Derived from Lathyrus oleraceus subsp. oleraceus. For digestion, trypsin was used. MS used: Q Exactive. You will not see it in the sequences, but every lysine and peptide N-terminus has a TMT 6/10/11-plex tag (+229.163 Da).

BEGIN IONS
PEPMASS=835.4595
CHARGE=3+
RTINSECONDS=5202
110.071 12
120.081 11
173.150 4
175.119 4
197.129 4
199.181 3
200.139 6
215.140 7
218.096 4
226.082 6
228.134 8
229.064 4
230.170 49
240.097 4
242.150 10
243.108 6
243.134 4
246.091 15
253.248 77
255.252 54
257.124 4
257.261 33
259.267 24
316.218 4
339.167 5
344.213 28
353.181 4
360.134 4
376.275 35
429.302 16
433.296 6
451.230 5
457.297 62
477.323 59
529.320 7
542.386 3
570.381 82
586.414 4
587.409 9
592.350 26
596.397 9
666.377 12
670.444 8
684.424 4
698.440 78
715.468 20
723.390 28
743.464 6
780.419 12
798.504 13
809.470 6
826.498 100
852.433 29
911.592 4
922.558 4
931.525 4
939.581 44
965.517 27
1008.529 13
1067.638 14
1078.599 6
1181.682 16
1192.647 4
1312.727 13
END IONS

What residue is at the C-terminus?
Lysine, symbol K.

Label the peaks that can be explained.
200.139 [int. NI-28], 215.140 [int. IE-28], 218.096 [int. NM-28], 228.134 [int. NI], 230.170 [cleaved tag], 242.150 [int. LQ], 243.108 [int. QN], 243.134 [int. IE], 246.091 [int. NM], 257.124 [int. QQ], 316.218 [a1], 344.213 [b1], 360.134 [int. NMN], 376.275 [y1], 429.302 [a2], 457.297 [b2], 477.323 [y2], 542.386 [a3], 570.381 [b3], 592.350 [y3], 670.444 [a4], 698.440 [b4], 723.390 [y4], 798.504 [a5], 809.470 [b5-17], 826.498 [b5], 852.433 [y5], 911.592 [a6], 922.558 [b6-17], 939.581 [b6], 965.517 [y6], 1067.638 [b7], 1078.599 [y7], 1181.682 [b8], 1192.647 [y8], 1312.727 [b9]

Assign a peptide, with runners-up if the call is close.
NILQQLQNMNIIEMDTK - very strong, 99%

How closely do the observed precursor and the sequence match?
Against the calculated m/z of 835.4587, the error is +0.9 ppm.

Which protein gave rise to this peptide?
Protein component of the small (40S) ribosomal subunit (KIW84_056181, A0A9D4WYM3, Pisum sativum), residues 103 to 119.

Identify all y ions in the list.
y1, y2, y3, y4, y5, y6, y7 and y8.

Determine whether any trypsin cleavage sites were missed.
Zero missed sites.